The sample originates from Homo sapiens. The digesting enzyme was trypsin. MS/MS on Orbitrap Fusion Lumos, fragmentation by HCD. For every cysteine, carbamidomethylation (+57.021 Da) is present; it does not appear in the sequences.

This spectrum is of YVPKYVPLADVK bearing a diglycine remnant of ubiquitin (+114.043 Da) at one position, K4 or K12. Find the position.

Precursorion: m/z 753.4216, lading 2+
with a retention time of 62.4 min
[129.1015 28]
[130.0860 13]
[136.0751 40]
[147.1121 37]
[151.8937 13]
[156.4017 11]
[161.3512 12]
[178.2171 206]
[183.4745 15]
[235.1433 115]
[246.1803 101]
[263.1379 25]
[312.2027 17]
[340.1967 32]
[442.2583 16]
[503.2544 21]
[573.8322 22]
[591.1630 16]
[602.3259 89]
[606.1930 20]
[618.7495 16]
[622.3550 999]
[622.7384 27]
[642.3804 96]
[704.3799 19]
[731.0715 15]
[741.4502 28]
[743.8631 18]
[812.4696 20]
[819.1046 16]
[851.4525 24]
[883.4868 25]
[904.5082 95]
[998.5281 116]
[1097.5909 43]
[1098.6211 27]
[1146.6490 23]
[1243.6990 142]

When tested against y2 at 246.1803, y6 at 642.3804 and y8 at 904.5082, the placement at K4 holds and the placement at K12 does not. YVPK(+114.04)YVPLADVK, modified at K4.

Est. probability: 0.99
Identified fragments:
m/z 622.36: y10++
m/z 1243.70: y10
m/z 235.14: a2
m/z 246.18: y2
m/z 642.38: y6
m/z 904.51: y8
m/z 602.33: b4
m/z 136.08: Imm-Y
m/z 147.11: y1
m/z 340.20: int. PK(+114.04)
m/z 741.45: y7
m/z 129.10: y1-H2O
m/z 263.14: b2
m/z 1146.65: y9
m/z 573.83: y9++
m/z 312.20: int. PK(+114.04)-CO
m/z 130.09: y1-NH3